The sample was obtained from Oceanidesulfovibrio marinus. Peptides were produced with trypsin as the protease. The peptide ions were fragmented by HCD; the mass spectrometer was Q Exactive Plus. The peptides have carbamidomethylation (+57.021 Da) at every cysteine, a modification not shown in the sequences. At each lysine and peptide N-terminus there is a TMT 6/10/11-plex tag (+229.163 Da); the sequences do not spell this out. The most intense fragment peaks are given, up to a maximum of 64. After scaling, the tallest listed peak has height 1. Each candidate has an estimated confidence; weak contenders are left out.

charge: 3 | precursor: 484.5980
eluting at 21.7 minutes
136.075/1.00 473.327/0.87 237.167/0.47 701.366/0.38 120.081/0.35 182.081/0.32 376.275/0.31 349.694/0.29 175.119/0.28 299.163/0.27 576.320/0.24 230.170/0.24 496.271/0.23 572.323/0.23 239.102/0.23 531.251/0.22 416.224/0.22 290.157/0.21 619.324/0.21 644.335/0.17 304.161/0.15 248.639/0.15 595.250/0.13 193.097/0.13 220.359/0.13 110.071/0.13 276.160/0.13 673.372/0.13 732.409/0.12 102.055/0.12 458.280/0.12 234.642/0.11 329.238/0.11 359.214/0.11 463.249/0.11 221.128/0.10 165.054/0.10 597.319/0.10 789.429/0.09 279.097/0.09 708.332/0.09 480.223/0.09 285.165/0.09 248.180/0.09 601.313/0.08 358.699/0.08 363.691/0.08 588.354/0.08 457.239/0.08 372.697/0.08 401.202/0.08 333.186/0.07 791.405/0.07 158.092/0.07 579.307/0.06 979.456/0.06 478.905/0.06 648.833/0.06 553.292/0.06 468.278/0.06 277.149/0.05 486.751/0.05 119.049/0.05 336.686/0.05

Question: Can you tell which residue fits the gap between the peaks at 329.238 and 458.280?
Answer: The difference is 129.042, which corresponds to glutamate (E), residue mass 129.043.

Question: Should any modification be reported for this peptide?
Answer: None to report.

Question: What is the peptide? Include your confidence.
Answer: VENEYDPK
ID confidence: secure, 99%

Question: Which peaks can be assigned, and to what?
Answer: imm E = 102.055, imm Y = 136.075, tag ion = 230.170, y2^2 = 237.167, b1 = 329.238, y1 = 376.275, b2 = 458.280, y2 = 473.327, b3 = 572.323, y3 = 588.354, a4 = 673.372, b4 = 701.366, b6 = 979.456

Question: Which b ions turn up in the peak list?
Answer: b1, b2, b3, b4 and b6.